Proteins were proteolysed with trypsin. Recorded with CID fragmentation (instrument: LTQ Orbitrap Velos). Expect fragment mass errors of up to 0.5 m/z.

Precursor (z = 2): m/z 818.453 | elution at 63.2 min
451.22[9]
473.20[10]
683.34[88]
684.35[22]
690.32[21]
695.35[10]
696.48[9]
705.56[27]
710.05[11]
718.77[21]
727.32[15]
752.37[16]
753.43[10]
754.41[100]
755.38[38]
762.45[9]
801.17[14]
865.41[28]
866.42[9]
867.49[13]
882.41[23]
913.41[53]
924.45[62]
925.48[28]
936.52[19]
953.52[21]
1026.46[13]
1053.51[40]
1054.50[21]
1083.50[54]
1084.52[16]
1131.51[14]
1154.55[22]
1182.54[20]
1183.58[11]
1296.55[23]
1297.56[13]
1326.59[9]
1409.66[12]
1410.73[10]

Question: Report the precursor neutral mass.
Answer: 1634.891 Da, where the mass equals 2 times (m/z − 1.00728).

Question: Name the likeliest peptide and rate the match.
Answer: {"ILLNEEGIAPLYYK": "high, 99%"}

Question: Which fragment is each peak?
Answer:
- y3, 473.20
- y5, 683.34
- b6-NH3, 695.35
- y12 2+, 705.56
- b7-NH3, 752.37
- b7-NH3 iso1, 753.43
- y6, 754.41
- y6 iso1, 755.38
- b8-NH3, 865.41
- b8-NH3 iso1, 866.42
- y7, 867.49
- b8, 882.41
- y8, 924.45
- y8 iso1, 925.48
- b9-NH3, 936.52
- b9, 953.52
- y9, 1053.51
- y9 iso1, 1054.50
- y10, 1182.54
- y10 iso1, 1183.58
- y11, 1296.55
- y11 iso1, 1297.56
- b12, 1326.59
- y12, 1409.66
- y12 iso1, 1410.73

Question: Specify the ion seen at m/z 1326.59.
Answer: The ion observed at m/z 1326.59 is b12. It represents the first 12 residues (ILLNEEGIAPLY), charge 1+.

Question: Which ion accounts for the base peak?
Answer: Identity of m/z 754.41: y6 - the last 6 residues (APLYYK), charge 1+.